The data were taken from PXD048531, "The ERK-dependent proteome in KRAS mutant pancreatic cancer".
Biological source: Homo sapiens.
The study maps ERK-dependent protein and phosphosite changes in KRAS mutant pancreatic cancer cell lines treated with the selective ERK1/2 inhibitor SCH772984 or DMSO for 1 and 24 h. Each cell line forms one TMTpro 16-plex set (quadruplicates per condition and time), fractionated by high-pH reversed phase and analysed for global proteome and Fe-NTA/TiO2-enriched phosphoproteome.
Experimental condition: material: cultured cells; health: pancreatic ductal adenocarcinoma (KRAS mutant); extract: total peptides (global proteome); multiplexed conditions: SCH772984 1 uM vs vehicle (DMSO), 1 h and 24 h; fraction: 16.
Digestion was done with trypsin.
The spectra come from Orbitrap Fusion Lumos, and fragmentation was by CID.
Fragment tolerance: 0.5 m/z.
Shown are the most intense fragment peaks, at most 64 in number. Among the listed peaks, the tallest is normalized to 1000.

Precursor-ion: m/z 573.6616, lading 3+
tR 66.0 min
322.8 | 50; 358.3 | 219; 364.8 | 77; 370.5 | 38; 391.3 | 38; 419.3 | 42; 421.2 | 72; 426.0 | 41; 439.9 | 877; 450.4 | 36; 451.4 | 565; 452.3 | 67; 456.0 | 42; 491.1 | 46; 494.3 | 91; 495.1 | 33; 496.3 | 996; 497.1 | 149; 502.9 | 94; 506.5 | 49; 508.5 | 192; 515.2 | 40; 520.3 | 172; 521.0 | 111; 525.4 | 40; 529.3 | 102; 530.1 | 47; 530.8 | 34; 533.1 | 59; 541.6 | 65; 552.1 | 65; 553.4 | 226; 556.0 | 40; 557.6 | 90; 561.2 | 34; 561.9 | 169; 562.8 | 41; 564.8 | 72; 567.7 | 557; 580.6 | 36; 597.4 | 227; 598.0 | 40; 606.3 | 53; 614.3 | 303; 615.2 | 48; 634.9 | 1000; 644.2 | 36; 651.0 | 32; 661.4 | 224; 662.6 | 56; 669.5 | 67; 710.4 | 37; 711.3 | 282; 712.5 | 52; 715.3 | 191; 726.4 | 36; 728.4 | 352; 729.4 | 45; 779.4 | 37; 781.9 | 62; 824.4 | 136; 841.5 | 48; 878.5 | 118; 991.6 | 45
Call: [+304.2071]-NPQAYLNYK[+304.2071]
Reliability: high
Also possible: nothing close
Mods: a TMTpro tag on the N-terminus and a TMTpro tag on K9 | Chemical formula: C67[13C]14H125N15[15N]4O21 | Mass error: -1.1 ppm | Share of listed intensity explained: 71% | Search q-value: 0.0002 | Species: Homo sapiens | Order not fixed by the main ion series: P2-Q3
Fragment assignments: b4(2+) at 358.3 | a1 at 391.3 | b1 at 419.3 | y4(2+) at 421.2 | b5(2+) at 439.9 | y1 at 451.4 | y1 isotope at 452.3 | b6(2+) at 496.3 | y5(2+) at 502.9 | b7(2+) at 553.4 | p-H2O(3+) at 567.7 | y2-NH3 at 597.4 | y2 at 614.3 | y2 isotope at 615.2 | b8(2+) at 634.9 | b3 at 644.2 | y8(2+) at 651.0 | y3-NH3 at 711.3 | y3-NH3 isotope at 712.5 | b4 at 715.3 | y3 at 728.4 | y3 isotope at 729.4 | y4-NH3 at 824.4 | y4 at 841.5 | b5 at 878.5 | b6 at 991.6